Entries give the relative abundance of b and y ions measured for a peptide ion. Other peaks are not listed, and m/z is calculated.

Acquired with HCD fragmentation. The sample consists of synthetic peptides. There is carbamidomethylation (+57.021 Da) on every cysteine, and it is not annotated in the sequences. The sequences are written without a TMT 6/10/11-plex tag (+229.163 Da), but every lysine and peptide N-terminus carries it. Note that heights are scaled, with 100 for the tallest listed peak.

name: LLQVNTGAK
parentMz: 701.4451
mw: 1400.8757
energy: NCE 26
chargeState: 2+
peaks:
- 343.254: 96 b(1)
- 376.276: 42 y(1)
- 447.313: 11 y(2)
- 456.338: 80 b(2)
- 504.334: 43 y(3)
- 584.397: 78 b(3)
- 605.382: 33 y(4)
- 683.465: 63 b(4)
- 719.425: 100 y(5)
- 797.508: 27 b(5)
- 818.493: 70 y(6)
- 898.556: 20 b(6)
- 946.552: 75 y(7)
- 955.577: 12 b(7)
- 1026.615: 22 b(8)
- 1059.636: 89 y(8)

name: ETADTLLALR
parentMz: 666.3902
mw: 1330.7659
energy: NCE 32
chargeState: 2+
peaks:
- 175.119: 46 y(1)
- 288.203: 4 y(2)
- 359.213: 29 b(1)
- 460.260: 10 b(2)
- 472.324: 4 y(4)
- 531.298: 7 b(3)
- 585.408: 5 y(5)
- 646.325: 94 b(4)
- 686.456: 100 y(6)
- 747.372: 32 b(5)
- 801.483: 9 y(7)
- 860.456: 57 b(6)
- 872.520: 14 y(8)
- 973.568: 68 y(9)
- 1044.578: 42 b(8)
- 1157.661: 19 b(9)

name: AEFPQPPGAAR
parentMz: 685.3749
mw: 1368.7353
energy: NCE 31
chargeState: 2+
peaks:
- 175.119: 16 y(1)
- 301.207: 25 b(1)
- 430.250: 60 b(2)
- 471.267: 5 y(5)
- 568.320: 44 y(6)
- 577.318: 67 b(3)
- 674.371: 7 b(4)
- 793.432: 96 y(8)
- 802.430: 100 b(5)
- 899.482: 5 b(6)
- 940.500: 52 y(9)
- 1069.542: 38 y(10)
- 1124.594: 10 b(9)
- 1195.631: 19 b(10)

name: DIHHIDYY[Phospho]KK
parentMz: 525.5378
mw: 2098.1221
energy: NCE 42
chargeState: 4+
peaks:
- 298.174: 4 b(3)++
- 345.197: 62 b(1)
- 366.703: 19 b(4)++
- 367.270: 4 y(2)++
- 376.276: 15 y(1)
- 423.245: 2 b(5)++
- 458.281: 63 b(2)
- 480.759: 9 b(6)++
- 488.785: 4 y(3)++
- 502.270: 6 y(7)+++
- 547.957: 1 y(8)+++
- 570.317: 26 y(4)++
- 595.340: 100 b(3)
- 627.830: 35 y(5)++
- 684.372: 20 y(6)++
- 732.399: 4 b(4)
- 733.534: 1 y(2)
- 752.902: 3 y(7)++

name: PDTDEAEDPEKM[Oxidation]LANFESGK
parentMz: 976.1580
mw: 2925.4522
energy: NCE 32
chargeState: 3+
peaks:
- 376.276: 10 y(1)
- 433.297: 9 y(2)
- 442.250: 33 b(2)
- 520.329: 19 y(3)
- 543.298: 2 b(3)
- 649.372: 9 y(4)
- 658.325: 25 b(4)
- 787.367: 9 b(5)
- 796.440: 6 y(5)
- 799.952: 9 y(10)++
- 843.417: 14 b(11)++
- 858.404: 4 b(6)
- 910.483: 14 y(6)
- 913.000: 96 y(12)++
- 916.935: 6 b(12)++
- 973.477: 7 b(13)++
- 981.520: 11 y(7)
- 987.447: 9 b(7)
- 1008.995: 4 b(14)++
- 1066.017: 4 b(15)++
- 1094.604: 7 y(8)
- 1102.474: 100 b(8)
- 1135.075: 4 y(16)++
- 1204.072: 4 b(17)++
- 1243.112: 7 y(18)++

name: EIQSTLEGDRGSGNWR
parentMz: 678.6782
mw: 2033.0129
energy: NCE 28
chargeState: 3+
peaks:
- 175.119: 22 y(1)
- 359.213: 15 b(1)
- 361.198: 4 y(2)
- 416.712: 100 y(7)++
- 472.297: 9 b(2)
- 502.736: 81 y(9)++
- 567.258: 3 y(10)++
- 600.355: 7 b(3)
- 619.295: 3 y(5)
- 674.324: 5 y(12)++
- 676.316: 18 y(6)
- 687.387: 6 b(4)
- 708.370: 3 b(11)++
- 717.840: 9 y(13)++
- 751.886: 5 b(12)++
- 781.869: 10 y(14)++
- 788.435: 11 b(5)
- 837.418: 28 b(14)++
- 838.411: 24 y(15)++
- 901.519: 7 b(6)
- 930.458: 17 b(15)++
- 1030.562: 16 b(7)
- 1202.610: 14 b(9)

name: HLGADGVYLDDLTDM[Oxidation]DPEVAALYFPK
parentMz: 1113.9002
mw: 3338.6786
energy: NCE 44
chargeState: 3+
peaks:
- 269.171: 3 b(3)++
- 304.690: 1 b(4)++
- 362.203: 6 b(5)++
- 367.229: 46 b(1)
- 376.276: 37 y(1)
- 390.714: 27 b(6)++
- 440.248: 10 b(7)++
- 473.328: 100 y(2)
- 480.313: 20 b(2)
- 521.780: 4 b(8)++
- 537.335: 12 b(3)
- 578.322: 1 b(9)++
- 608.372: 9 b(4)
- 620.397: 16 y(3)
- 635.835: 2 b(10)++
- 693.349: 3 b(11)++
- 723.399: 32 b(5)
- 780.420: 34 b(6)
- 783.460: 8 y(4)
- 879.489: 33 b(7)
- 896.544: 3 y(5)
- 967.581: 1 y(6)
- 1038.619: 2 y(7)
- 1042.552: 14 b(8)
- 1137.687: 1 y(8)
- 1155.636: 3 b(9)
- 1270.663: 5 b(10)
- 1385.690: 7 b(11)
- 1498.774: 2 b(12)
- 1714.849: 1 b(14)

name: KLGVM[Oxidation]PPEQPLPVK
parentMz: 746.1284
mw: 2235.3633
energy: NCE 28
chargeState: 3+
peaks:
- 286.702: 14 y(3)++
- 343.244: 1 y(4)++
- 376.276: 16 y(1)
- 379.270: 2 b(3)++
- 391.771: 5 y(5)++
- 428.805: 9 b(4)++
- 455.800: 2 y(6)++
- 475.344: 4 y(2)
- 502.322: 61 b(5)++
- 550.849: 11 b(6)++
- 568.847: 2 y(8)++
- 572.397: 85 y(3)
- 587.428: 3 b(1)
- 617.374: 100 y(9)++
- 663.896: 27 b(8)++
- 685.481: 8 y(4)
- 690.892: 5 y(10)++
- 700.512: 2 b(2)
- 727.926: 95 b(9)++
- 757.534: 3 b(3)
- 776.452: 4 b(10)++
- 782.534: 64 y(5)
- 825.479: 1 y(13)++
- 832.994: 19 b(11)++
- 856.602: 10 b(4)
- 910.592: 2 y(6)
- 1003.637: 27 b(5)
- 1039.635: 3 y(7)
- 1136.688: 4 y(8)
- 1233.740: 6 y(9)
- 1326.786: 1 b(8)
- 1454.844: 2 b(9)

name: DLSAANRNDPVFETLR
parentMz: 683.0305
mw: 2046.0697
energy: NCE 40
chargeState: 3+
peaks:
- 175.119: 52 y(1)
- 288.203: 4 y(2)
- 345.197: 23 b(1)
- 389.251: 17 y(3)
- 458.281: 11 b(2)
- 479.269: 9 b(7)++
- 518.293: 6 y(4)
- 536.291: 7 b(8)++
- 545.313: 21 b(3)
- 593.804: 91 b(9)++
- 616.350: 29 b(4)
- 642.331: 10 b(10)++
- 665.362: 16 y(5)
- 687.387: 18 b(5)
- 691.865: 14 b(11)++
- 751.889: 5 y(13)++
- 795.405: 2 y(14)++
- 801.430: 11 b(6)
- 829.920: 9 b(13)++
- 851.947: 8 y(15)++
- 861.483: 100 y(7)
- 880.444: 2 b(14)++
- 936.986: 1 b(15)++
- 976.510: 3 y(8)
- 1090.553: 6 y(9)
- 1186.601: 3 b(9)

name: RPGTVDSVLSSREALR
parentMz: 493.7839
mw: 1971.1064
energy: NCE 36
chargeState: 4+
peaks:
- 175.119: 66 y(1)
- 193.639: 13 b(1)++
- 270.676: 3 b(3)++
- 288.203: 5 y(2)
- 321.200: 6 b(4)++
- 322.696: 3 y(5)++
- 359.240: 15 y(3)
- 366.212: 6 y(6)++
- 370.734: 5 b(5)++
- 386.271: 5 b(1)
- 409.728: 9 y(7)++
- 428.248: 90 b(6)++
- 466.270: 27 y(8)++
- 471.764: 82 b(7)++
- 488.283: 30 y(4)
- 495.618: 10 b(12)+++
- 515.804: 18 y(9)++
- 521.298: 82 b(8)++
- 538.632: 16 b(13)+++
- 559.320: 100 y(10)++
- 562.311: 33 b(14)+++
- 577.840: 32 b(9)++
- 600.006: 36 b(15)+++
- 616.833: 95 y(11)++
- 621.356: 12 b(10)++
- 664.872: 4 b(11)++
- 666.367: 30 y(12)++
- 716.891: 8 y(13)++
- 731.416: 3 y(6)
- 745.402: 7 y(14)++
- 793.928: 21 y(15)++
- 807.444: 5 b(13)++
- 842.963: 5 b(14)++
- 855.489: 3 b(6)
- 942.521: 8 b(7)
- 1041.589: 4 b(8)

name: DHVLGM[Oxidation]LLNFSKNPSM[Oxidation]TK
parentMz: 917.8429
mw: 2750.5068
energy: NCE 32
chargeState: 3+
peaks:
- 345.197: 100 b(1)
- 376.276: 62 y(1)
- 449.736: 12 b(6)++
- 477.323: 25 y(2)
- 482.256: 62 b(2)
- 506.278: 12 b(7)++
- 581.324: 100 b(3)
- 694.409: 75 b(4)
- 751.430: 25 b(5)
- 808.444: 50 y(5)
- 814.448: 25 y(10)++
- 898.465: 12 b(6)
- 915.521: 25 b(12)++
- 922.487: 25 y(6)
- 972.542: 50 b(13)++
- 1029.560: 25 y(14)++
- 1086.102: 12 y(15)++